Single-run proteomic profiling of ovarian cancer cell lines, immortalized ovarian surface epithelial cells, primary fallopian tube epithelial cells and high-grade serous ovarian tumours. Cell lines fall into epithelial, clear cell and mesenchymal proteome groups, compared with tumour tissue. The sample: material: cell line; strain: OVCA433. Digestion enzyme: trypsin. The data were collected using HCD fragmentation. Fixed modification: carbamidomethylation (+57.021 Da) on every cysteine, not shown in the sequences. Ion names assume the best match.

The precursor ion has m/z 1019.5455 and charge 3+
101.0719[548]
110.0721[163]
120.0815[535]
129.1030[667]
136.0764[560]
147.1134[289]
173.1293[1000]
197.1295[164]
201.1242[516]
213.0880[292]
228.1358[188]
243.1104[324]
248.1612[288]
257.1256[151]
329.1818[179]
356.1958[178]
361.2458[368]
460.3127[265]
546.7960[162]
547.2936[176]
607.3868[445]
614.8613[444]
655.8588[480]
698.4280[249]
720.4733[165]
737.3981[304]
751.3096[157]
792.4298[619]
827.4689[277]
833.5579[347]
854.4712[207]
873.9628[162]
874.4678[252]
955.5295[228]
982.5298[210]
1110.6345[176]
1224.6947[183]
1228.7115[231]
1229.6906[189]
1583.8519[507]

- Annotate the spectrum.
  101.0719  imm Q
120.0815  imm F
129.1030  y1-H2O
136.0764  imm Y
147.1134  y1
173.1293  a2
201.1242  b2
213.0880  PD internal
228.1358  VQ internal
243.1104  NQ internal
248.1612  y2
257.1256  QQ internal
329.1818  b3
356.1958  VQQ internal
361.2458  y3
460.3127  y4
607.3868  y5
655.8588  b11²⁺
698.4280  b6
720.4733  y6
737.3981  b12²⁺
751.3096  PDFNNY internal
792.4298  y13²⁺
827.4689  b7
833.5579  y7
873.9628  y14²⁺
874.4678  y14²⁺ 13C
955.5295  b8
1110.6345  y9
1224.6947  y10
1583.8519  y13

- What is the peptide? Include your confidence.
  {"TVQQKLEQLNQYPDFNNYLIFVLTK": "99%"}

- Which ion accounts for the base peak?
  The ion a2 accounts for m/z 173.1293: the first 2 residues (TV), charge 1+, minus CO.

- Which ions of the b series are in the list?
  b2, b3, b6, b7, b8, b11 and b12.